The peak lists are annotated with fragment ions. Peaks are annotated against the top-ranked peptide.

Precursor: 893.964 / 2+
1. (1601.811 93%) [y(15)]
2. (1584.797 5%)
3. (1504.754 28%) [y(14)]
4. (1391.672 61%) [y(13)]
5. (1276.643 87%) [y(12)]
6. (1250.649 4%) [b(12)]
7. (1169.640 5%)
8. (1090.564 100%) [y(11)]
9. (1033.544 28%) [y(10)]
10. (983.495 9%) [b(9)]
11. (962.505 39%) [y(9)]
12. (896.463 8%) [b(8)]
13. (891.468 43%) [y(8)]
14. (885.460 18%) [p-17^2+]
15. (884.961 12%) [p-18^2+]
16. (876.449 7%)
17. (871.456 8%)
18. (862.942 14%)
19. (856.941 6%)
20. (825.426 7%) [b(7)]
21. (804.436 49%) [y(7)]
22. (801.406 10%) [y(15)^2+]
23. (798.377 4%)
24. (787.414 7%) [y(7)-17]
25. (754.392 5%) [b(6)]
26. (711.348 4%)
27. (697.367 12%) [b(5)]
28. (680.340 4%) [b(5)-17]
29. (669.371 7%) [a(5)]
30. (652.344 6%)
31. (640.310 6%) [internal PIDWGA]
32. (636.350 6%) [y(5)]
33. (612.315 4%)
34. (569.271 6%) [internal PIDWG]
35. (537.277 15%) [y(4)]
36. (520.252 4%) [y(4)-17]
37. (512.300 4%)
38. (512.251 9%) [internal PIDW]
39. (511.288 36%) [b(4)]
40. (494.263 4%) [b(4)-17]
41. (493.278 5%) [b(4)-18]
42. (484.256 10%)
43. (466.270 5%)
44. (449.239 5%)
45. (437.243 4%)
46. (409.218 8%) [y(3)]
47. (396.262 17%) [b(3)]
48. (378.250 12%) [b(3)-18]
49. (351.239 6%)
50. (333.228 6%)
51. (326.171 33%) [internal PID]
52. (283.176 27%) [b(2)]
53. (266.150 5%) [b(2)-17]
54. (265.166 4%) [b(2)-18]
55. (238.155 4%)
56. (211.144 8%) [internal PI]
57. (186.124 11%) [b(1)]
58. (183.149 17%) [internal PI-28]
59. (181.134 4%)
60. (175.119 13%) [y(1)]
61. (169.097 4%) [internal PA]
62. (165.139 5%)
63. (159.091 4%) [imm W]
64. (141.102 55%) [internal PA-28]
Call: [Carbamidomethyl]-KPIDWGAASPAVQSFR
Confidence: high
Also possible: none
Chemical formula: C81H123N23O23; Theoretical neutral mass: 1785.9162 Da; From protein: Gamma-crystallin S (CRYGS, P22914); Location: 159-174

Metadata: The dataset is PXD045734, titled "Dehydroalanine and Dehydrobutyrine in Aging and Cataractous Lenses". The sample was taken from Homo sapiens. Experimental condition: material: lens fiber cells; extract: urea-insoluble fraction. Protease for the digest: trypsin. MS instrument: Q Exactive | fragmentation: HCD.